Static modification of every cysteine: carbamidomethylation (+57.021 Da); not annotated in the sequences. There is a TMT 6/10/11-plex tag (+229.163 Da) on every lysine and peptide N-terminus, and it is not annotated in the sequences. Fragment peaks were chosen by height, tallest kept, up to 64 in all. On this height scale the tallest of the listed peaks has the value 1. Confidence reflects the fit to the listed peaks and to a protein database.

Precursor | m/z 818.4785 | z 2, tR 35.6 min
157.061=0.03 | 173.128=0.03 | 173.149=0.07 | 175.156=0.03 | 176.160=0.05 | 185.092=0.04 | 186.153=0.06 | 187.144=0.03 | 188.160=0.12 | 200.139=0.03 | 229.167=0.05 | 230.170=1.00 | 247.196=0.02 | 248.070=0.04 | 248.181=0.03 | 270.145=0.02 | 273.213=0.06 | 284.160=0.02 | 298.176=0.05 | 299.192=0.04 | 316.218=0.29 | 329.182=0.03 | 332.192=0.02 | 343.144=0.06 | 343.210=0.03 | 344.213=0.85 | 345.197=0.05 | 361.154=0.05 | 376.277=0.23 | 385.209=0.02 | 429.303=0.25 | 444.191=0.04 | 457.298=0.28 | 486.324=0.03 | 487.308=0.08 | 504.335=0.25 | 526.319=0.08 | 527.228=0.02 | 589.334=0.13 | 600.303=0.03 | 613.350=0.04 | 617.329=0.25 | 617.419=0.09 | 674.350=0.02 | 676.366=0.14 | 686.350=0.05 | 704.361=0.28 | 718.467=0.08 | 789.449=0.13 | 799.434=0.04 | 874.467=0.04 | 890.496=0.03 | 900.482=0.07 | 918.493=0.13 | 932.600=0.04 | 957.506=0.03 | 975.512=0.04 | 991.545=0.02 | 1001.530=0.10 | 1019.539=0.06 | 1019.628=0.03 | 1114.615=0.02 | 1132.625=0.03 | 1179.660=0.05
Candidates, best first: {"NICSLTTIQK": 0.99}
PTMs: only the fixed ones | Precursor mass error: -0.4 ppm | Cleavages seen: 8 of 9 | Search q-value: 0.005 | Organism: Rattus norvegicus | Neutral mass: 1634.942 Da
Peak assignments: 230.17 (tag ion), 248.07 (CS internal), 316.22 (a1+), 343.14 (ICS-H2O internal), 344.21 (b1+), 361.15 (ICS internal), 376.28 (y1+), 429.30 (a2+), 457.30 (b2+), 486.32 (y2-H2O+), 487.31 (y2-NH3+), 504.34 (y2+), 589.33 (a3+), 600.30 (b3-NH3+), 617.33 (b3+), 617.42 (y3+), 676.37 (a4+), 686.35 (b4-H2O+), 704.36 (b4+), 718.47 (y4+), 799.43 (b5-H2O+), 890.50 (a6+), 900.48 (b6-H2O+), 918.49 (b6+), 932.60 (y6+), 991.55 (a7+), 1001.53 (b7-H2O+), 1019.54 (b7+), 1019.63 (y7+), 1114.62 (b8-H2O+), 1132.63 (b8+), 1179.66 (y8+)

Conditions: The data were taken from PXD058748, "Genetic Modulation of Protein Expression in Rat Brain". Derived from Rattus norvegicus. Sample conditions: material: whole brain. Enzymatic digestion was performed using trypsin. Setup: Orbitrap Fusion, HCD.